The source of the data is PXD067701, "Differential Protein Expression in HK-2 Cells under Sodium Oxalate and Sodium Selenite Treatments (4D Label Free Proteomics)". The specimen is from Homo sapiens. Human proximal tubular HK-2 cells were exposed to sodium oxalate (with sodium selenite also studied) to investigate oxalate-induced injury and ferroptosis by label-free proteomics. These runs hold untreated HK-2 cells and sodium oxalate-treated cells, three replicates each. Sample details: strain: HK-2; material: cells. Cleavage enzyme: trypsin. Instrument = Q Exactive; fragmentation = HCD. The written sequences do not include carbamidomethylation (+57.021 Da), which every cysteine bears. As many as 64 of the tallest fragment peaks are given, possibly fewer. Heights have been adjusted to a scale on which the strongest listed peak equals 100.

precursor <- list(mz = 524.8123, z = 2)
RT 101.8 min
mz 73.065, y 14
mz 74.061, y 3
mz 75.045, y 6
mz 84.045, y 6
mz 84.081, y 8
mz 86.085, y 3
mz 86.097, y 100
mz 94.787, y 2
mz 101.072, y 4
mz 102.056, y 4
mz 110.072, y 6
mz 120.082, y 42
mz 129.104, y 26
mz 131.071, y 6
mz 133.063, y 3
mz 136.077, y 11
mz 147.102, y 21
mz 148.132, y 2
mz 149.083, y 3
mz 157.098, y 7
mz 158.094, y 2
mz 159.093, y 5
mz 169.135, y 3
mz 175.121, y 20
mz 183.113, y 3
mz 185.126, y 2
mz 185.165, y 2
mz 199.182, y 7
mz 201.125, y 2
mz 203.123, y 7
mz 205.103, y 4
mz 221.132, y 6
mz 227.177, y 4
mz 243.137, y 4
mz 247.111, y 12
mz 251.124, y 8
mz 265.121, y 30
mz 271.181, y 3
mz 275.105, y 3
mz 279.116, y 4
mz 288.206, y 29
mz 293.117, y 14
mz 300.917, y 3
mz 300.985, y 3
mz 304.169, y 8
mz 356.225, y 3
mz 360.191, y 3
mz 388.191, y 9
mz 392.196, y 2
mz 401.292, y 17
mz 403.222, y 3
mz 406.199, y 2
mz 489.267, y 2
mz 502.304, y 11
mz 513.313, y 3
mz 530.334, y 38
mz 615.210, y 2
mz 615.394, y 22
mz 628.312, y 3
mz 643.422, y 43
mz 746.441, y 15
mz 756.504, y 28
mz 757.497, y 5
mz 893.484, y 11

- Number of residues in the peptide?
  The peptide has 8 residues.

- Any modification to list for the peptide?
  No, nothing to report.

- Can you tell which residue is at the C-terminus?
  R (arginine).

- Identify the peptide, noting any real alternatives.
  EYLLELLR, very strong, 99%

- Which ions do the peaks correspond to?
  86.097 (imm. L/I) | 643.422 (y5) | 530.334 (y4) | 265.121 (a2) | 288.206 (y2) | 756.504 (y6) | 175.121 (y1) | 401.292 (y3) | 293.117 (b2) | 136.077 (imm. Y) | 388.191 (b3-H2O) | 199.182 (int(LL-CO)) | 84.045 (imm. E-H2O) | 102.056 (a1) | 243.137 (int(LE)) | 227.177 (int(LL)) | 356.225 (int(LLE)) | 271.181 (y2-NH3) | 275.105 (b2-H2O) | 513.313 (y4-NH3) | 406.199 (b3) | 158.094 (y1-NH3)

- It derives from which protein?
  Spectrin beta chain, non-erythrocytic 1 (SPTBN1, Q01082), residues 511 to 518.

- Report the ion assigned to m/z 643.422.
  The ion at m/z 643.422 is y5, corresponding to the last 5 residues (LELLR), charge 1+.

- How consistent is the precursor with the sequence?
  From the calculated m/z, 524.8055, an error of +13.0 ppm follows.